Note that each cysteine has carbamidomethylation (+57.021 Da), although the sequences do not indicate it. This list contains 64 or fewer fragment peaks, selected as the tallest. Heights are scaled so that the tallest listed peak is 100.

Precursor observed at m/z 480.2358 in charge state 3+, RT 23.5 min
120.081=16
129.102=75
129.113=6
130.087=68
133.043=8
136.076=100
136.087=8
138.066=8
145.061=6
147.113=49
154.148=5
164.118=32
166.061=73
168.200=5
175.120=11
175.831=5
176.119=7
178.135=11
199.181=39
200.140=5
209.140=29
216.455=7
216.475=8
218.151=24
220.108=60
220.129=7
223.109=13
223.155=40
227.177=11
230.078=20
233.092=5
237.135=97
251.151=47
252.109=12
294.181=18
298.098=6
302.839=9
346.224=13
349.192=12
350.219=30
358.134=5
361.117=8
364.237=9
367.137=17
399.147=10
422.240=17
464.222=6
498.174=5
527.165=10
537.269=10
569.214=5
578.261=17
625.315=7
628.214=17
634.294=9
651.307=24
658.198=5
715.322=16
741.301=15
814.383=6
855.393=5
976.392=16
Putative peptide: VHLITCHNDMAK
Reliability: confident
Mods: only the fixed ones; Formula: C60H99N19O18S2; Monoisotopic mass: 1437.6857 Da; Intensity explained: 41%; Backbone bonds with an ion: 9 of 11; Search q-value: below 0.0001; Protein: Cell division protein FtsA (ftsA, B4F107); Position in protein: 158-169
Peak identities: 129.102 (y1-H2O) | 130.087 (y1-NH3) | 133.043 (immonium C(cam)) | 147.113 (y1) | 200.140 (y2-H2O) | 209.140 (a2) | 218.151 (y2) | 237.135 (b2) | 349.192 (y3) | 350.219 (b3) | 361.117 (int. NDM) | 364.237 (int. HLI) | 367.137 (int. HND) | 399.147 (int. TCH) | 464.222 (y4) | 498.174 (int. HNDM) | 527.165 (int. CHND) | 578.261 (y5) | 715.322 (y6) | 976.392 (y8)

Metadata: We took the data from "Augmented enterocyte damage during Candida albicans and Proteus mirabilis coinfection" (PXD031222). Species listed for the study: Candida albicans and Proteus mirabilis HI4320. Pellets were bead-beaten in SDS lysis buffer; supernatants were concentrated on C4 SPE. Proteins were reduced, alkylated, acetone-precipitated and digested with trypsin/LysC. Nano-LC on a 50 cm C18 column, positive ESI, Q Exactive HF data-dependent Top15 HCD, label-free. The sample: strain: HI4320; medium: KBM cell culture medium; treatment: none (unconditioned medium); time: 5 h. Protease: trypsin. Recorded on Q Exactive HF.